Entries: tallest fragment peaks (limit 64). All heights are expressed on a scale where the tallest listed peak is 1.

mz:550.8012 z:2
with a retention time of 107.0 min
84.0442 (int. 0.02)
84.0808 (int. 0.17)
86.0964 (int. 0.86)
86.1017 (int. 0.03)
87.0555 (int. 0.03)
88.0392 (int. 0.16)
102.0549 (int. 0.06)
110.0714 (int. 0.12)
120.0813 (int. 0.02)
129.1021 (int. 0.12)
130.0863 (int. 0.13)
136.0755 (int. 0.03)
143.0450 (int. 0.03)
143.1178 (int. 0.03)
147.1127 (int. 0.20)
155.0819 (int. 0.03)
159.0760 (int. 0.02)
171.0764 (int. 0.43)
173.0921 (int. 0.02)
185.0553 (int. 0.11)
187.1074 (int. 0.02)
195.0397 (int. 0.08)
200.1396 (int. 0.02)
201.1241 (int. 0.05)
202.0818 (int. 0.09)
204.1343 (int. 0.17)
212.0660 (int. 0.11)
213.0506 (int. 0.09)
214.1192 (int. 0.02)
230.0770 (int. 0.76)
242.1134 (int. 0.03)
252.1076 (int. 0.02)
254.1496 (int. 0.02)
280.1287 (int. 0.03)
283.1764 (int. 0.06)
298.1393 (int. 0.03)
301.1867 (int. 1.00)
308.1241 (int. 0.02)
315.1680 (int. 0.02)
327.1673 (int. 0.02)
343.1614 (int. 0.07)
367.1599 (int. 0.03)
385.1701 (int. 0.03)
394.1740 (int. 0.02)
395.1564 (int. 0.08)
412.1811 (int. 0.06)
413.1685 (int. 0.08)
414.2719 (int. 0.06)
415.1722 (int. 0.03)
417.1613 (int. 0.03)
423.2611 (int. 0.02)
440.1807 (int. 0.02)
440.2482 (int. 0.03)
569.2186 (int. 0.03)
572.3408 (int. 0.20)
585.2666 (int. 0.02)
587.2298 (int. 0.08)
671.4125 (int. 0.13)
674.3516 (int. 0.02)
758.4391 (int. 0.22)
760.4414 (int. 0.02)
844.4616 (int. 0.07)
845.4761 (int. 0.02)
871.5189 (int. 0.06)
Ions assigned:
  147.11 y1 +K
  204.13 y2 +G
  301.19 y3 +P
  414.27 y4 +L
  572.34 y6 +GT
  671.41 y7 +V
  758.44 y8 +S
  871.52 y9 +L
  230.08 b2 +DN
  343.16 b3 +L
  129.10 y1-H2O
  130.09 y1-NH3
  187.11 y2-NH3
  283.18 y3-H2O
  212.07 b2-H2O
  213.05 b2-NH3
  412.18 b4-H2O
  413.17 b4-NH3
  88.04 a1
  202.08 a2
  315.17 a3
  155.08 int(PG)
  159.08 int(GT)
  201.12 int(LS)
  84.08 immonium K-NH3
  86.10 immonium L/I
  87.06 immonium N
Rank 1: DNLSVGTLPGK - near certain
Monoisotopic mass: 1099.5873 Da
Bonds covered: 8 of 10
Protein: DNA gyrase subunit B (gyrB, P55992)
Organism: Helicobacter pylori
Measured neutral mass: 1099.588 Da
Residues whose order the peaks leave open: D1-N2, G6-T7

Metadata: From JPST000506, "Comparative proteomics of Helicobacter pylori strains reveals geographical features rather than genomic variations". Experimental condition: organism: Helicobacter pylori. Digest: trypsin.